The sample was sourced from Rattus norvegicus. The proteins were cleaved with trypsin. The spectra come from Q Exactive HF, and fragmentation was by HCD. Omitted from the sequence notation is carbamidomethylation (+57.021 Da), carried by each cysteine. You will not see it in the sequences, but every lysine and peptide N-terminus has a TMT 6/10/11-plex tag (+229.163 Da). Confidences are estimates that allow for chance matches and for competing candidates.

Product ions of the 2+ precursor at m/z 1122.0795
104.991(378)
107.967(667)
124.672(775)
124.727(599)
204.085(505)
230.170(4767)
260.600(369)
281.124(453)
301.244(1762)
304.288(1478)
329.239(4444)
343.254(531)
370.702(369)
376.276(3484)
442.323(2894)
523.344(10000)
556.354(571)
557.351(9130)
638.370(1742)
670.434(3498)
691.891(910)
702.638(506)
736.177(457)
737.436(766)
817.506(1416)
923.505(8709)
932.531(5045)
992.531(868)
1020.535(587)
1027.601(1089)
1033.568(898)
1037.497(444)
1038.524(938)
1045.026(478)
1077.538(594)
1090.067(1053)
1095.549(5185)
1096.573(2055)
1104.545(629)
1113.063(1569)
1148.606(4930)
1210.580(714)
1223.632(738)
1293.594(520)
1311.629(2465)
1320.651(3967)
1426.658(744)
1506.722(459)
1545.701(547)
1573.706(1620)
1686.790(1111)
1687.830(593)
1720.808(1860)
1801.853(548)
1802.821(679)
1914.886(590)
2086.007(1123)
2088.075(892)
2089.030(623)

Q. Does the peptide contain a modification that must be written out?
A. Yes, specifically deamidation on N10.

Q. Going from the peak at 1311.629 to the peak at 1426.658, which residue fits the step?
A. A gap of 115.029 fits aspartate (D), residue mass 115.027.

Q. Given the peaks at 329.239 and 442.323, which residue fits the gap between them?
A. The observed gap, 113.084, agrees with the residue mass of leucine or isoleucine (L/I), 113.084.

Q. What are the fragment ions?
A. 230.170 intact tag; 301.244 a1; 329.239 b1; 376.276 y1; 442.323 b2; 523.344 y2; 557.351 b3; 638.370 y3; 670.434 b4; 737.436 y4; 817.506 b5; 923.505 y6; 932.531 b6; 1020.535 y7-H2O; 1033.568 b7; 1038.524 y7; 1077.538 y8-H2O; 1095.549 y8; 1113.063 prec-H2O^2+; 1148.606 b8; 1210.580 y9; 1311.629 y10; 1320.651 b10; 1426.658 y11; 1506.722 b12; 1573.706 y12; 1686.790 y13; 1720.808 b14; 1801.853 y14

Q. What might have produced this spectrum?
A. {"VIDIFDTDGN[Deamidated]GEVDFK": "near certain"}

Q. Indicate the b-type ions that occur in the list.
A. b1, b2, b3, b4, b5, b6, b7, b8, b10, b12 and b14.

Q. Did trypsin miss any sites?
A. Missed cleavages: none.

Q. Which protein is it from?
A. Calcineurin subunit B type 1 (Ppp3r1, P63100), residues 58 to 73.